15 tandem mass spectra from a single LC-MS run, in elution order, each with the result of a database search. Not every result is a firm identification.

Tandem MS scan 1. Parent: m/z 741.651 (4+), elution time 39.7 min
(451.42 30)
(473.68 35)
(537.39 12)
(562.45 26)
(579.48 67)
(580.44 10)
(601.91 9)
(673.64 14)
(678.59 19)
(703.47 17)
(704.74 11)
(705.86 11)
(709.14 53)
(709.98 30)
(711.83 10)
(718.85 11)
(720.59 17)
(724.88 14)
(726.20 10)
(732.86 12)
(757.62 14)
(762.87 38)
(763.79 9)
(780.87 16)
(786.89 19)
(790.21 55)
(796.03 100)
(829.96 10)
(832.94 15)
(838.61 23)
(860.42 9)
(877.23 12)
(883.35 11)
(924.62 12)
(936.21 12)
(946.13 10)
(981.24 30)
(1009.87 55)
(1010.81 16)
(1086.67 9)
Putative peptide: VLQHYQESDK(+304.21)GEELGPGNVQK(+304.21) (confident, 99%)
Bond coverage: 8 of 20
Assigned peaks: [(451.42, "y(1)"), (579.48, "y(2)"), (678.59, "y(3)"), (860.42, "b(12)^2"), (924.62, "b(13)^2"), (981.24, "b(14)^2"), (1009.87, "b(15)^2"), (673.64, "b(15)^3"), (1086.67, "b(17)^2"), (762.87, "b(18)^3"), (562.45, "y(2)-17"), (580.44, "y(2) isotope")]

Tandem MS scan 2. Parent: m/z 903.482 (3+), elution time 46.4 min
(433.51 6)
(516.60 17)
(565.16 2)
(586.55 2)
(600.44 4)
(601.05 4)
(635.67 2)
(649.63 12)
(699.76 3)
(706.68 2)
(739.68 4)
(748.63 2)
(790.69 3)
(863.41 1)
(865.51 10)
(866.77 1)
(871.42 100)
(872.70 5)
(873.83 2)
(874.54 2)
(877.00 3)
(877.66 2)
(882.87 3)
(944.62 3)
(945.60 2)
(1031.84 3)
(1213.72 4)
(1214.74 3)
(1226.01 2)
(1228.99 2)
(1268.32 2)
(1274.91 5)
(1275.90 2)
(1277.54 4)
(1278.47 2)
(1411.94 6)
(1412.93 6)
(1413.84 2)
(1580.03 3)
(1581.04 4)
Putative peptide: (+304.21)-K(+304.21)QPS(+79.97)PAPTPTAPAGAAC(+57.02)LER (tentative, 55%)
Assigned peaks: [(944.62, "y(9)"), (1213.72, "y(12)"), (1411.94, "y(14)"), (1580.03, "y(16)"), (790.69, "y(16)^2"), (433.51, "b(2)^2"), (1031.84, "b(4)-98"), (516.60, "b(4)-98^2"), (600.44, "b(6)-98^2"), (699.76, "b(8)-98^2"), (882.87, "b(12)-98^2"), (945.60, "y(9) isotope"), (1214.74, "y(12) isotope"), (1412.93, "y(14) isotope"), (1581.04, "y(16) isotope")]

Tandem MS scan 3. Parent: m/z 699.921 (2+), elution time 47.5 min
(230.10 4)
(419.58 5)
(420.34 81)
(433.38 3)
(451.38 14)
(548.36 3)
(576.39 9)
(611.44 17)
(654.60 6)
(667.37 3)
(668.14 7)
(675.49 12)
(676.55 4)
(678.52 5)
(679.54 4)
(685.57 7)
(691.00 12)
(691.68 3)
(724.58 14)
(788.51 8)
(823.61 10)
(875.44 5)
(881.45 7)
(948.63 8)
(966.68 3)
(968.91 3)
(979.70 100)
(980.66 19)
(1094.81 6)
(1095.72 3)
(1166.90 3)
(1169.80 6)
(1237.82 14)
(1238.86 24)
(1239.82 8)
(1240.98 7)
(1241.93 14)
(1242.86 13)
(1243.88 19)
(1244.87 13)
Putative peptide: (+304.21)-N(+0.98)GVVLC(+57.02)K(+304.21) (confident, 98%)
Bond coverage: 5 of 6
Assigned peaks: [(451.38, "y(1)"), (611.44, "y(2)"), (724.58, "y(3)"), (823.61, "y(4)"), (979.70, "y(6)"), (420.34, "b(1)"), (576.39, "b(3)"), (675.49, "b(4)"), (788.51, "b(5)"), (948.63, "b(6)"), (433.38, "y(1)-18"), (548.36, "a(3)"), (691.00, "p-18^2"), (676.55, "b(4) isotope"), (980.66, "y(6) isotope")]

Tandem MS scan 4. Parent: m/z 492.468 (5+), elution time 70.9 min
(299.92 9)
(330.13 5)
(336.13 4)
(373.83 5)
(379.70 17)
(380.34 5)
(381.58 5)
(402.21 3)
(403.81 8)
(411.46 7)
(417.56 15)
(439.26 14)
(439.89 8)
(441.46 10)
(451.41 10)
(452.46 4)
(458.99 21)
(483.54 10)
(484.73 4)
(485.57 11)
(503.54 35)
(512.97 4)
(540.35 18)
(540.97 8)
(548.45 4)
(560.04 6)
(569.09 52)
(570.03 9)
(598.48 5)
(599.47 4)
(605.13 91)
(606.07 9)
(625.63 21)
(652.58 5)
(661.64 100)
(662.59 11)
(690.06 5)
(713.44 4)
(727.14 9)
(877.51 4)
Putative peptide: (+304.21)-RQDVLYELMQTEVHHVR isolated at M+1 (fairly confident, 95%)
Bond coverage: 8 of 16
Assigned peaks: [(548.45, "y(4)"), (439.26, "y(7)^2"), (503.54, "y(8)^2"), (569.09, "y(9)^2"), (625.63, "y(10)^2"), (417.56, "y(10)^3"), (690.06, "y(11)^2"), (402.21, "b(4)^2"), (458.99, "b(5)^2"), (540.35, "b(6)^2"), (605.13, "b(7)^2"), (661.64, "b(8)^2"), (727.14, "b(9)^2")]

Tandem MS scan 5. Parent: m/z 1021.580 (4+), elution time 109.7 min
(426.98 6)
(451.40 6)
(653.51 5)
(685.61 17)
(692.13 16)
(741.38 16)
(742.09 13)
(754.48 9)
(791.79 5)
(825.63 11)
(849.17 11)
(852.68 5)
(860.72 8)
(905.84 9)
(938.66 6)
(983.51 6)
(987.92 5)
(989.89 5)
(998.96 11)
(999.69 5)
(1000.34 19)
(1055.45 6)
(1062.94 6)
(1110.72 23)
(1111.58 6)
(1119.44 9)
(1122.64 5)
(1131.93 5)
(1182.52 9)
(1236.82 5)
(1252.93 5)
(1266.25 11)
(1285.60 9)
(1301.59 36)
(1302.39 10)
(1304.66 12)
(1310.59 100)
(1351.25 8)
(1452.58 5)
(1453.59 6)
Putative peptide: (+304.21)-AASGYPVK(+304.21)VPLEVQEADEAK(+304.21)LQQTEAELR isolated at M+1 (leaning, 70%)
Assigned peaks: [(860.72, "y(12)^2"), (1131.93, "y(17)^2"), (1252.93, "y(19)^2"), (1301.59, "y(20)^2"), (1110.72, "y(24)^3"), (754.48, "b(5)"), (692.13, "b(8)^2"), (741.38, "b(9)^2"), (1182.52, "b(17)^2")]

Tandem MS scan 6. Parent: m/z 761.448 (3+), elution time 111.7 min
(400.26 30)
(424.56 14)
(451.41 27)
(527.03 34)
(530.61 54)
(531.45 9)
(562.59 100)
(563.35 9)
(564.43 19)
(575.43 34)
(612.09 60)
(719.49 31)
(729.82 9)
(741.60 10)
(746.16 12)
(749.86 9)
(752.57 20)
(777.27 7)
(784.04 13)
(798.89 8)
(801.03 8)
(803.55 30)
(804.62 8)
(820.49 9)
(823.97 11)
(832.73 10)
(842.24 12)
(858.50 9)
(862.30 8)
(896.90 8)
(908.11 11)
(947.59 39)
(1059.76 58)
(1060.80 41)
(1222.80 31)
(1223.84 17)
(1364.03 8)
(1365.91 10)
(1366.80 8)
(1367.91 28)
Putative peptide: (+304.21)-SEAPSYIAVPDPSVLK(+304.21) isolated at M+1 (doubtful, 35%)
Assigned peaks: [(451.41, "y(1)"), (424.56, "y(5)^2"), (1059.76, "y(7)"), (530.61, "y(7)^2"), (527.03, "b(7)^2"), (562.59, "b(8)^2"), (1222.80, "b(9)"), (612.09, "b(9)^2"), (801.03, "b(13)-18^2"), (564.43, "y(2) or a(3)"), (1060.80, "y(7) isotope"), (1223.84, "b(9) isotope")]

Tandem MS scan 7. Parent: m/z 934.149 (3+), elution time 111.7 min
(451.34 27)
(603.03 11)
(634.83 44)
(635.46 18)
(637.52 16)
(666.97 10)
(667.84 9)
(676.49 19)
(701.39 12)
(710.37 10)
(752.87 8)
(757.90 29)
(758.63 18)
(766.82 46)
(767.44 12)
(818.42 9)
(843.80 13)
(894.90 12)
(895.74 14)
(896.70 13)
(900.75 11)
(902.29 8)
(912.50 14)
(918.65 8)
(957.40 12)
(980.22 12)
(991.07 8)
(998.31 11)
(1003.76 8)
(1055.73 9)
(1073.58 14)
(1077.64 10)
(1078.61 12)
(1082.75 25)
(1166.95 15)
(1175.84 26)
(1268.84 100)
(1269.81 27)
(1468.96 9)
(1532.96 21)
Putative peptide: NK(+304.21)QEM(+15.99)AFYSLPEFEEWK(+304.21) (fairly confident, 90%)
Bond coverage: 6 of 16
Assigned peaks: [(451.34, "y(1)"), (637.52, "y(2)"), (895.74, "y(4)"), (1268.84, "y(7)"), (634.83, "y(7)^2"), (1468.96, "y(9)"), (666.97, "b(8)^2"), (710.37, "b(9)^2"), (1532.96, "b(10)"), (1082.75, "b(15)^2"), (1175.84, "b(16)^2"), (1166.95, "b(16)-18^2"), (766.82, "y(3) or b(10)^2"), (1269.81, "y(7) isotope")]

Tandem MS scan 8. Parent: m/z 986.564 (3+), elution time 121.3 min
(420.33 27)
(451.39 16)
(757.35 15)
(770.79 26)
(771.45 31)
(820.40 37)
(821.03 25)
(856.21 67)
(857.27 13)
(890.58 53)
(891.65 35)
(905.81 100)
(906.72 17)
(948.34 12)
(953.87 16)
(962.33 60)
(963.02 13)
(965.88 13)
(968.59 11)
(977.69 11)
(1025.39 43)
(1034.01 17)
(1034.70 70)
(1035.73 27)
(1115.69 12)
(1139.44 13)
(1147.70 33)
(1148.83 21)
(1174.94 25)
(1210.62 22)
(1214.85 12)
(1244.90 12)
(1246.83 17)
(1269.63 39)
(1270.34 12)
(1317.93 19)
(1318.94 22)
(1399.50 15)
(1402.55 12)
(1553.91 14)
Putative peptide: (+304.21)-N(+0.98)GVALTALDQDHVAVLGSPLAASK(+304.21) isolated at M+1 (leaning, 80%)
Assigned peaks: [(451.39, "y(1)"), (890.58, "y(6)"), (977.69, "y(7)"), (1034.70, "y(8)"), (1147.70, "y(9)"), (1246.83, "y(10)"), (1317.93, "y(11)"), (1553.91, "y(13)"), (1269.63, "y(23)^2"), (420.33, "b(1)"), (820.40, "b(13)^2"), (856.21, "b(14)^2"), (905.81, "b(15)^2"), (962.33, "b(16)^2"), (1034.01, "b(18)^2"), (1139.44, "b(20)^2"), (1174.94, "b(21)^2"), (1210.62, "b(22)^2"), (1025.39, "b(18)-18^2"), (1244.90, "b(23)-18^2"), (770.79, "b(12)^2 or y(20)^3"), (891.65, "y(6) isotope"), (1035.73, "y(8) isotope"), (1148.83, "y(9) isotope")]

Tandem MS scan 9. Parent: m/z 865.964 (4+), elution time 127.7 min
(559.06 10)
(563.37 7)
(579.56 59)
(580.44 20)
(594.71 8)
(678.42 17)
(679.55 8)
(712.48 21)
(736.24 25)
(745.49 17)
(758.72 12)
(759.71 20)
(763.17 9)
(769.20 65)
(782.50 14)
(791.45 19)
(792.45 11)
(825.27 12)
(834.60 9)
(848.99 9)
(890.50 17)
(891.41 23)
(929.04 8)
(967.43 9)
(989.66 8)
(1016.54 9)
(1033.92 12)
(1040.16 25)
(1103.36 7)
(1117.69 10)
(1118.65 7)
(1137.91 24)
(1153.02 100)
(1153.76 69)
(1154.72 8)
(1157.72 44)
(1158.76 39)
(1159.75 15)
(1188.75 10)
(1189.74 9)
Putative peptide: AYYHLLEQVAPK(+304.21)GDEEGVPAVVIDMSGLR (fairly confident, 90%)
Bond coverage: 8 of 28
Assigned peaks: [(563.37, "y(5)"), (678.42, "y(6)"), (791.45, "y(7)"), (989.66, "y(9)"), (1157.72, "y(11)"), (579.56, "y(11)^2"), (758.72, "y(19)^3"), (782.50, "y(20)^3"), (1117.69, "b(9)"), (1188.75, "b(10)"), (594.71, "b(10)^2"), (1103.36, "b(17)^2"), (1153.02, "b(18)^2"), (769.20, "b(18)^3"), (890.50, "y(8) or b(7)"), (679.55, "y(6) isotope"), (792.45, "y(7) isotope"), (1118.65, "b(9) isotope"), (1158.76, "y(11) isotope"), (1189.74, "b(10) isotope")]

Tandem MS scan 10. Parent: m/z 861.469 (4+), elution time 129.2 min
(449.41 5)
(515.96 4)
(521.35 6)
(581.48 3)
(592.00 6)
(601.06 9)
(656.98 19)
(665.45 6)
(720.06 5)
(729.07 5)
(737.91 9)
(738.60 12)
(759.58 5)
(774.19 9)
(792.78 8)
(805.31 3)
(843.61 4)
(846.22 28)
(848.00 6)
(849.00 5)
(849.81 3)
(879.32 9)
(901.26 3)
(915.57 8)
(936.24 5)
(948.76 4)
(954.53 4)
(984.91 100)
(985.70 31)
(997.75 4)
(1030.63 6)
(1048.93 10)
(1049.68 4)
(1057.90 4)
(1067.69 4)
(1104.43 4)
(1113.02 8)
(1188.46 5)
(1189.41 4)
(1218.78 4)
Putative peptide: (+304.21)-ESPPTVDSTQQPNPLPLRLPEMEPLVPR isolated at M+1 (leaning, 70%); else (+304.21)-ESPPTVDSTQQPN(+0.98)PLPLRLPEMEPLVPR (doubtful, 15%)
Assigned peaks (top candidate): [(581.48, "y(5)"), (1067.69, "y(9)"), (774.19, "y(13)^2"), (879.32, "y(15)^2"), (984.91, "y(17)^2"), (656.98, "y(17)^3"), (1048.93, "y(18)^2"), (1113.02, "y(19)^2"), (521.35, "b(2)"), (915.57, "b(6)"), (1030.63, "b(7)"), (1218.78, "b(9)"), (737.91, "b(11)^2"), (948.76, "b(15)^2"), (1188.46, "b(19)^2")]

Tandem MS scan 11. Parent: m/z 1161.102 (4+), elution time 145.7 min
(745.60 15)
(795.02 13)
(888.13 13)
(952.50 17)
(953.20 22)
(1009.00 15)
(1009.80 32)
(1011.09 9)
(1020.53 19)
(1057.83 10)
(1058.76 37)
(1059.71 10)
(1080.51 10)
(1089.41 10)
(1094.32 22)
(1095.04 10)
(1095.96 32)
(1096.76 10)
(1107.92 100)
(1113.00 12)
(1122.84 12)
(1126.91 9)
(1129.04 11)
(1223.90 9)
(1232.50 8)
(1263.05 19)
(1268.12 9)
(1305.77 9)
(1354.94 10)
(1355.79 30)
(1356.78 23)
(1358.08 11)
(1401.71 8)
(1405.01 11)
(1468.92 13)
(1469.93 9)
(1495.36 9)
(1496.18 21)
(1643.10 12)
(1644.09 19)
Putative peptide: (+304.21)-K(+304.21)GTTSYNEVADELVAEFSAADNHILPNESAYDQK(+304.21) isolated at M+2 (tentative, 40%); else (+304.21)-K(+304.21)GTTSYNEVADELVAEFSAADN(+0.98)HILPNESAYDQK(+304.21) isolated at M+1 (doubtful, 25%); else (+304.21)-K(+304.21)GTTSYNEVADELVAEFSAADNHILPN(+0.98)ESAYDQK(+304.21) isolated at M+1 (doubtful, 20%)
Assigned peaks (top candidate): [(1355.79, "y(9)"), (1468.92, "y(10)"), (1089.41, "y(17)^2"), (1263.05, "y(20)^2"), (745.60, "b(8)^2"), (795.02, "b(9)^2"), (888.13, "b(11)^2"), (1058.76, "b(14)^2"), (1232.50, "b(17)^2"), (1020.53, "b(23)^3"), (1095.96, "b(25)^3"), (1094.32, "b(15)^2 or y(27)^3"), (1643.10, "b(25)^2 or b(10)-17"), (1356.78, "y(9) isotope"), (1469.93, "y(10) isotope")]

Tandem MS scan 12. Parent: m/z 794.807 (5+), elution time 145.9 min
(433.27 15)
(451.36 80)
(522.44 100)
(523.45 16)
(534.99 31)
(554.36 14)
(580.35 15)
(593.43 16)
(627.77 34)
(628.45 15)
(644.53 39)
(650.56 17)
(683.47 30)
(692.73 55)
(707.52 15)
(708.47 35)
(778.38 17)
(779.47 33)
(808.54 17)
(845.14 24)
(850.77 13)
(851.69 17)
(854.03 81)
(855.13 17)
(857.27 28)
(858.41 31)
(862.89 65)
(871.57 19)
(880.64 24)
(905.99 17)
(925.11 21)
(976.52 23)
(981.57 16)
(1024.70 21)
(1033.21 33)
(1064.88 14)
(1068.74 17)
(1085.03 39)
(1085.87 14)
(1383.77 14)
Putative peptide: (+304.21)-QFQGTDSGEEPLLPTSESFGGNVFFSAQNAAK(+304.21) isolated at M+1 (fairly confident, 90%)
Bond coverage: 14 of 31
Assigned peaks: [(451.36, "y(1)"), (522.44, "y(2)"), (593.43, "y(3)"), (707.52, "y(4)"), (644.53, "y(9)^2"), (779.47, "y(12)^2"), (925.11, "y(15)^2"), (1033.21, "y(17)^2"), (433.27, "b(1)"), (580.35, "b(2)"), (708.47, "b(3)"), (981.57, "b(6)"), (1068.74, "b(7)"), (534.99, "b(7)^2"), (1383.77, "b(10)"), (976.52, "y(7)-17"), (523.45, "y(2) isotope")]

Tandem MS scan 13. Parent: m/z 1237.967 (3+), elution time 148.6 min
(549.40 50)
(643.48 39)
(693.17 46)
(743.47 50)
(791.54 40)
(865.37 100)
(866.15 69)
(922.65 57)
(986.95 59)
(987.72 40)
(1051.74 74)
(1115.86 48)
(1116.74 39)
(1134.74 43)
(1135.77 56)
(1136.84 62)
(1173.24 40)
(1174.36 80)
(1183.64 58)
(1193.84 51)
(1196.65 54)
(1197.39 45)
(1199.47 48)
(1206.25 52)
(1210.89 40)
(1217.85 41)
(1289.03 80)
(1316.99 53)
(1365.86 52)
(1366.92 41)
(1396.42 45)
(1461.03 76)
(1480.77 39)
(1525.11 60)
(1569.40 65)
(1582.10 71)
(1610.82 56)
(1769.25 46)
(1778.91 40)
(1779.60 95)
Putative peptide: (+304.21)-K(+304.21)LIYGTVTEDN(+0.98)EEEDDDTLEELGGLFR isolated at M+2 (tentative, 55%); else (+304.21)-K(+304.21)LIYGTVTEDNEEEDDDTLEELGGLFR isolated at M+3 (doubtful, 15%)
Assigned peaks (top candidate): [(549.40, "y(5)"), (791.54, "y(7)"), (1134.74, "y(10)"), (1183.64, "b(5)"), (922.65, "b(11)^2"), (986.95, "b(12)^2"), (1051.74, "b(13)^2"), (1289.03, "b(17)^2"), (1525.11, "b(21)^2")]

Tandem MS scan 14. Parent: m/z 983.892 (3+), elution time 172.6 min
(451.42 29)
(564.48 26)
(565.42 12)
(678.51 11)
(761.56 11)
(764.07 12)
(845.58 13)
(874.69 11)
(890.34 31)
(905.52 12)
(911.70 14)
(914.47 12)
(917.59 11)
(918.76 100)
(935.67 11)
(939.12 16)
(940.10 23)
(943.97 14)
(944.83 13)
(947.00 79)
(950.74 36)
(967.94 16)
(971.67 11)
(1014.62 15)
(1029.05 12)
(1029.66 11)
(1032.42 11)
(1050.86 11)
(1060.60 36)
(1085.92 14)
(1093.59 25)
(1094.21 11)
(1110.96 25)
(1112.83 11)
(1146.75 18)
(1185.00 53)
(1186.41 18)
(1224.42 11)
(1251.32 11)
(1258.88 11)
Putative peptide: (+304.21)-EVTLHLLPGEQLLC(+47.98)EASTVLK(+304.21) (tentative, 40%)
Assigned peaks: [(451.42, "y(1)"), (564.48, "y(2)"), (1258.88, "y(20)^2"), (761.56, "b(11)^2"), (874.69, "b(13)^2"), (1014.62, "b(15)^2"), (911.70, "y(14)-18^2"), (565.42, "y(2) isotope")]

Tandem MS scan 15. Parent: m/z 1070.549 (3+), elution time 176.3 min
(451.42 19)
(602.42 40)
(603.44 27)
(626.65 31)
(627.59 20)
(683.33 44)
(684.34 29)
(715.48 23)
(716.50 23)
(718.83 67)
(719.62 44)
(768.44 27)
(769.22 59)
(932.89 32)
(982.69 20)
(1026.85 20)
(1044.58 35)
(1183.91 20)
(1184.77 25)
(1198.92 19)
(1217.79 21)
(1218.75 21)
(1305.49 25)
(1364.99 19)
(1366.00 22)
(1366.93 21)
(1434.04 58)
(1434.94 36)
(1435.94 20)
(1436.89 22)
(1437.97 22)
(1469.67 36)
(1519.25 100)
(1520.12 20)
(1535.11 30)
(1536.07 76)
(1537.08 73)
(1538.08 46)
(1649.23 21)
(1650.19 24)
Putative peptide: (+304.21)-SEAN(+0.98)AVFDILAVLQSEDQEEIQEAVR isolated at M+1 (tentative, 60%)
Assigned peaks: [(602.42, "y(5)"), (715.48, "y(6)"), (1366.00, "b(10)"), (1436.89, "b(11)"), (1536.07, "b(12)"), (768.44, "b(12)^2"), (1649.23, "b(13)"), (932.89, "b(15)^2"), (1026.85, "y(18)-18^2"), (1366.93, "b(10) isotope"), (1437.97, "b(11) isotope"), (1537.08, "b(12) isotope"), (1650.19, "b(13) isotope")]

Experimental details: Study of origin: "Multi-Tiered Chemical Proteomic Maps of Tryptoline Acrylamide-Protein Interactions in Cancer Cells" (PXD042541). Taxonomy: Homo sapiens. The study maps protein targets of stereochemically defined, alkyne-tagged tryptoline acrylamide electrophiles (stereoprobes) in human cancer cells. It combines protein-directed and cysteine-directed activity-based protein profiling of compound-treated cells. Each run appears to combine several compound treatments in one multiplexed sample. Recorded for this sample: strain: Ramos; material: cells. Enzymatic digestion was performed using trypsin. MS2 fragmentation method: CID. Fragments were measured at unit resolution, so match them within 0.5 m/z.